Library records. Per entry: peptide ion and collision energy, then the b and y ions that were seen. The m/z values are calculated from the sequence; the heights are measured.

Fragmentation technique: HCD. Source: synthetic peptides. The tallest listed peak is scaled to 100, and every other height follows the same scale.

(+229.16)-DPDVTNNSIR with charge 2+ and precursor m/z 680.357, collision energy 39
175.119	29	y1
288.203	4	y2
345.197	84	b1
375.235	4	y3
489.278	5	y4
557.277	40	b3
603.321	3	y5
656.345	17	b4
704.369	5	y6
757.393	9	b5
803.437	41	y7
871.436	8	b6
918.464	5	y8
985.479	8	b7
1015.517	100	y9
1072.511	8	b8

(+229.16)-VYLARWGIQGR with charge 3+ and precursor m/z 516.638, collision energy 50
175.119	58	y1
232.140	18	y2
329.239	100	b1
360.199	14	y3
416.766	12	b5²⁺
473.283	7	y4
492.302	92	b2
509.805	2	b6²⁺
530.305	37	y5
538.316	7	b7²⁺
605.386	35	b3
676.423	13	b4
716.384	25	y6

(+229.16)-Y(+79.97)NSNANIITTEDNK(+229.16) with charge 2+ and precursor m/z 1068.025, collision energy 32
376.276	25	y1
473.200	22	b1
490.319	100	y2
587.243	15	b2
605.346	22	y3
674.275	8	b3
734.388	17	y4
788.318	18	b4
835.436	22	y5
859.355	17	b5
936.484	54	y6
973.398	26	b6
1049.568	37	y7
1086.482	30	b7
1162.652	9	y8
1199.566	28	b8
1276.695	12	y9
1347.732	8	y10
1461.775	4	y11
1548.807	5	y12
1645.731	11	b12
1662.850	4	y13

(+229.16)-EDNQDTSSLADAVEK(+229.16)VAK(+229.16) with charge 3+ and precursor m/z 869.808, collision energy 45
359.213	43	b1
376.276	100	y1
447.313	67	y2
452.323	13	y4²⁺
474.240	95	b2
516.845	7	y5²⁺
546.381	31	y3
588.283	44	b3
601.897	14	y7²⁺
716.341	27	b4
831.368	80	b5
903.639	14	y4
932.416	18	b6
1019.448	19	b7
1032.682	12	y5
1106.480	20	b8
1131.750	7	y6
1202.787	6	y7
1219.564	8	b9
1290.601	6	b10
1405.628	16	b11
1476.665	5	b12

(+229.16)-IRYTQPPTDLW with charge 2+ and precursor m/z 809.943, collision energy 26
205.097	4	y1
318.181	2	y2
446.266	2	b5²⁺
494.793	5	b6²⁺
543.319	1	b7²⁺
593.843	4	b8²⁺
631.309	2	y5
651.356	100	b9²⁺
707.898	51	b10²⁺
728.361	32	y6
763.466	2	b4
891.525	32	b5
988.578	2	b6
1186.678	2	b8
1276.632	2	y10
1301.705	8	b9
1414.789	4	b10

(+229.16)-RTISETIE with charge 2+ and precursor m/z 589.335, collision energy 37
148.060	31	y1
261.145	19	y2
344.221	9	b4²⁺
386.271	8	b1
408.742	89	b5²⁺
459.266	100	b6²⁺
487.319	3	b2
515.808	25	b7²⁺
687.435	9	b4
816.478	68	b5
917.525	77	b6
1030.609	7	b7

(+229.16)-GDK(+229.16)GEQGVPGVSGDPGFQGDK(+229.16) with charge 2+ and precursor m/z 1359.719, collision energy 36
287.192	1	b1
376.276	32	y1
402.219	7	b2
491.303	4	y2
548.324	11	y3
676.383	6	y4
759.477	5	b3
816.498	3	b4
823.451	4	y5
871.460	2	b14²⁺
880.473	3	y6
945.541	10	b5
977.525	100	y7
1073.599	9	b6
1092.552	3	y8
1130.621	22	b7
1149.574	4	y9
1159.113	4	y19²⁺
1229.689	35	b8
1236.606	6	y10
1383.763	3	b10
1392.696	1	y12
1482.832	3	b11
1489.748	14	y13
1569.864	1	b12
1741.912	14	b14

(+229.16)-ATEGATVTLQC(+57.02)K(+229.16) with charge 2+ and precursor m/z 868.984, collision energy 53
301.207	100	b1
376.276	18	y1
402.255	43	b2
531.298	42	b3
536.306	10	y2
588.319	57	b4
659.356	36	b5
664.365	2	y3
760.404	18	b6
859.472	2	b7
960.520	1	b8

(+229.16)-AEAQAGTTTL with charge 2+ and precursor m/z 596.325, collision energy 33
132.102	8	y1
233.150	69	y2
301.207	4	b1
334.197	8	y3
430.250	17	b2
435.245	3	y4
501.287	24	b3
563.304	2	y6
629.346	100	b4
700.383	68	b5
757.404	76	b6
858.452	64	b7
959.500	23	b8
1060.547	2	b9